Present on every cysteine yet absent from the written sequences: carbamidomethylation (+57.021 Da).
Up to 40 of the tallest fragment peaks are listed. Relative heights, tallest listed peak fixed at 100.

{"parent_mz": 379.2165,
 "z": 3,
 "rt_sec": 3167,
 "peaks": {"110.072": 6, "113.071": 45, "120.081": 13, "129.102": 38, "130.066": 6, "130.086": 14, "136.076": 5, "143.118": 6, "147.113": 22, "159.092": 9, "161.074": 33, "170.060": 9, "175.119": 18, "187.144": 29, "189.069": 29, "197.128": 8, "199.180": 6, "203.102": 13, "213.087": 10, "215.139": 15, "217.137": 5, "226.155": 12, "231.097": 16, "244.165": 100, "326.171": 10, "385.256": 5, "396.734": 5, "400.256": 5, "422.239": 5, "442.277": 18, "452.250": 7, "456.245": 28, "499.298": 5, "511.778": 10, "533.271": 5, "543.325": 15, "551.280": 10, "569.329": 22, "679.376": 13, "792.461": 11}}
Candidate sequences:
  ITEIKEGAFK (confidence 99%)
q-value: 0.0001
Order taken from the database: G7-F9
Ion assignments: 147.11 (y_1), 422.24 (y_4), 551.28 (y_5), 679.38 (y_6), 792.46 (y_7), 396.73 (y_7²⁺), 511.78 (y_9²⁺), 215.14 (b_2), 129.10 (y_1-H2O), 130.09 (y_1-NH3), 533.27 (y_5-H2O), 452.25 (y_8-H2O²⁺), 197.13 (b_2-H2O), 326.17 (b_3-H2O), 187.14 (a_2), 120.08 (imm F)

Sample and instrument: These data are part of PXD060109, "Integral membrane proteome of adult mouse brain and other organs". The sample was taken from Mus musculus. Conditions of this sample: genotype: wild type; material: skeletal muscle; extract: integral membrane fraction (carbonate-extracted); time: adult. Digestion of the proteins employed trypsin.